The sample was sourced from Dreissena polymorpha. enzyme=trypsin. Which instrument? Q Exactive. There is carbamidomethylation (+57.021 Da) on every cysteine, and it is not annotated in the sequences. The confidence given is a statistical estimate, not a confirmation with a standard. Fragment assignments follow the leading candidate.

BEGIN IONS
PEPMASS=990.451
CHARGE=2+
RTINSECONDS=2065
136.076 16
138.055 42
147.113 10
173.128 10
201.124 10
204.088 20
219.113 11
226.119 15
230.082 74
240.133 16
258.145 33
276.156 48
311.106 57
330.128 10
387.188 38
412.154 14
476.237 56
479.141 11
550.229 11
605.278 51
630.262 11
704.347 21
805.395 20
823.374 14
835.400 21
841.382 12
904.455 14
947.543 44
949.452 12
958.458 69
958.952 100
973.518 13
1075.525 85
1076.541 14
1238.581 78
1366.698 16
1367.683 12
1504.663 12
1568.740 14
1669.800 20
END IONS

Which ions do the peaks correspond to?
136.076: Y immonium, 147.113: y1, 173.128: int(VT-CO), 201.124: int(VT), 258.145: y2-H2O, 276.156: y2, 311.106: b2, 330.128: int(EAE), 387.188: y3-H2O, 412.154: b3, 476.237: y4, 605.278: y5, 630.262: b11-NH3^2, 704.347: y6, 805.395: y7, 835.400: y15^2, 904.455: y8, 1075.525: y10, 1238.581: y11, 1366.698: y12, 1504.663: b13, 1568.740: y14, 1669.800: y15

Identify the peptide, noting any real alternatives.
#1 YM(ox)TSDKYGNVTVEAEEK [0.99]

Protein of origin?
Fascin (DPMN_023724, A0A9D4LMM8), residues 70 to 86.

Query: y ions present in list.
y1, y2, y4, y5, y6, y7, y8, y10, y11, y12, y14 and y15.

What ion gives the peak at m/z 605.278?
That peak, m/z 605.278, is y5: the last 5 residues (EAEEK), charge 1+.

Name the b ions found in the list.
b2, b3 and b13.